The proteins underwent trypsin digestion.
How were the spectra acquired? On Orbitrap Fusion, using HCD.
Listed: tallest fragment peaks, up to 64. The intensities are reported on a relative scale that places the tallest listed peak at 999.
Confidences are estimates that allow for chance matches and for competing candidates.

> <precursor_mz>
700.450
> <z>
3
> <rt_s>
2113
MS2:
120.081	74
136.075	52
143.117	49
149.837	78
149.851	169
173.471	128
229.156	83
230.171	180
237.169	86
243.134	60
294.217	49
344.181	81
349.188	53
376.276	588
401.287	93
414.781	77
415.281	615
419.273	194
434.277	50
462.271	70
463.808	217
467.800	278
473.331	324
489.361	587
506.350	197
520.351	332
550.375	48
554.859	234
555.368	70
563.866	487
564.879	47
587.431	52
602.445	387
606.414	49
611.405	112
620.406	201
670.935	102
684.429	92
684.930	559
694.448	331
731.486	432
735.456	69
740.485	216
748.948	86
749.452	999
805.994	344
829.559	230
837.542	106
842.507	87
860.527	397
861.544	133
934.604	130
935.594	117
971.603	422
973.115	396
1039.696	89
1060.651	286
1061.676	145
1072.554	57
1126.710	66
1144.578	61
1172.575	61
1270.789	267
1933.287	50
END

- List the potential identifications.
  [TMT6plex]-K[TMT6plex]LEPLSLEELLK[TMT6plex], 99%

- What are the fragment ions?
  b9^2+ 749.452; b3^2+ 415.281; y1 376.276; y2 489.361; b8^2+ 684.930; b6^2+ 563.866; y4 731.486; y5 860.527; y3 602.445; b10^2+ 805.994; b5^2+ 520.351; precursor-H2O^3+ 694.448; y7 1060.651; y9 1270.789; b6-H2O^2+ 554.859; b3 829.559; b4^2+ 463.808; b7^2+ 620.406; tag ion 230.171; b7-H2O^2+ 611.405; b5 1039.696; LE internal 243.134; b1 587.431; b1^2+ 294.217

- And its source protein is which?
  DEAD-box ATP-dependent RNA helicase 21 (CHLRE_13g592150v5, A0A2K3D159), residues 149 to 160.

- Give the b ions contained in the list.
  b1, b3, b4, b5, b6, b7, b8, b9 and b10.

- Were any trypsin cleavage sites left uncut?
  The missed-cleavage count is 1, with no cut after K1.